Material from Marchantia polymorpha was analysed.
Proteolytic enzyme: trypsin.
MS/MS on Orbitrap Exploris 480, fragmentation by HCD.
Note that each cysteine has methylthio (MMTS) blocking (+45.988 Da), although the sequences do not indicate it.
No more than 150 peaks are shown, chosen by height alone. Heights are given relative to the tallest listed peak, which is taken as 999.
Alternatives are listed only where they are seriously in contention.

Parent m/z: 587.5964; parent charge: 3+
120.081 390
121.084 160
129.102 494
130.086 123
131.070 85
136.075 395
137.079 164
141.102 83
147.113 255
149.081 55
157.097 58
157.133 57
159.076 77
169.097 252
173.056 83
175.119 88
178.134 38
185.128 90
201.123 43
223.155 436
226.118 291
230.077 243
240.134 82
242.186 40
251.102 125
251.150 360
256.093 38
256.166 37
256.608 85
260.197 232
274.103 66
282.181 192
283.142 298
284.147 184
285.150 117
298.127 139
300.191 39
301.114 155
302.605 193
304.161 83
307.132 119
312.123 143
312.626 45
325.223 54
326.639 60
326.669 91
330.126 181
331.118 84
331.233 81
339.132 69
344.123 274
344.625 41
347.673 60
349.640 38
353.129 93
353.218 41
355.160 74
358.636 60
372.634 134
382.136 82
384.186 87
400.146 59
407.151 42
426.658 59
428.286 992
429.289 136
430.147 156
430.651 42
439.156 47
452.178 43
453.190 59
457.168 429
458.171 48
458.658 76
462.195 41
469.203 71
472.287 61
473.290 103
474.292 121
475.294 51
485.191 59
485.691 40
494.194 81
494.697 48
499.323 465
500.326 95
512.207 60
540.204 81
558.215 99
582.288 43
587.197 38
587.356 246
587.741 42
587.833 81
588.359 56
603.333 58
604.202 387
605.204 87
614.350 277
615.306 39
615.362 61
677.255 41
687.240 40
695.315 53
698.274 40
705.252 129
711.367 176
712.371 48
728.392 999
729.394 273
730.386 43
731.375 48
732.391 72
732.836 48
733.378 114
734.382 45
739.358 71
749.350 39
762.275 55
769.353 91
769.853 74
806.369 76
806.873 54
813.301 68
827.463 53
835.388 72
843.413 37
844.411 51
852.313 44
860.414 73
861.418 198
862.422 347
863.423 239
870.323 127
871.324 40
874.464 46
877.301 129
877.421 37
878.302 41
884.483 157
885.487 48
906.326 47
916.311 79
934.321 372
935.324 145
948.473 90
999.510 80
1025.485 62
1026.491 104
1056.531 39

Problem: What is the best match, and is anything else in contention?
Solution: HICGM[+15.9949]TGDGVNDAPALK
Match confidence: secure

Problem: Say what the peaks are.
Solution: 147.113: y1 | 260.197: y2 | 331.233: y3 | 428.286: y4 | 499.323: y5 | 614.350: y6 | 728.392: y7 | 827.463: y8 | 884.483: y9 | 999.510: y10 | 1056.531: y11 | 251.150: b2 | 400.146: b3 | 457.168: b4 | 604.202: b5 | 302.605: b5++ | 705.252: b6 | 353.129: b6++ | 762.275: b7 | 877.301: b8 | 439.156: b8++ | 934.321: b9 | 129.102: y1-H2O | 130.086: y1-NH3 | 242.186: y2-H2O | 711.367: y7-NH3 | 382.136: b3-H2O | 540.204: b5-CH4SO | 687.240: b6-H2O | 344.123: b6-H2O++ | 698.274: b7-CH4SO | 372.634: b7-H2O++ | 813.301: b8-CH4SO | 430.147: b8-H2O++ | 870.323: b9-CH4SO | 916.311: b9-H2O | 458.658: b9-H2O++ | 223.155: a2 | 677.255: a6 | 906.326: a9 | 141.102: int(AP-CO) | 157.097: int(GV) | 157.133: int(AL-CO) | 159.076: int(TG) | 169.097: int(AP) | 173.056: int(GD) | 185.128: int(AL) | 230.077: int(ND) | 240.134: int(APA) | 256.093: int(TGD-H2O) | 274.103: int(TGD) | 282.181: int(PAL) | 301.114: int(NDA) | 353.218: int(APAL) | 355.160: int(DAPA) | 344.625: b6-H2O++ 13C | 429.289: y4 13C | 430.651: b8-H2O++ 13C | 458.171: b4 13C | 500.326: y5 13C | 605.204: b5 13C | 712.371: y7-NH3 13C | 729.394: y7 13C | 871.324: b9-CH4SO 13C | 878.302: b8 13C | 885.487: y9 13C | 935.324: b9 13C

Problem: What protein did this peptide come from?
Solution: Plasma membrane ATPase (AXG93_1731s1010, A0A176VW81), residues 751 to 767; number of other genes with the same peptide: 23.

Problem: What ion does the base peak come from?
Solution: Peak m/z 728.392 -> y7: the last 7 residues (NDAPALK), charge 1+.

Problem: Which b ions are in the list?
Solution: b2, b3, b4, b5, b6, b7, b8 and b9.

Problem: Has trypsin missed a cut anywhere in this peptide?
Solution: None were missed.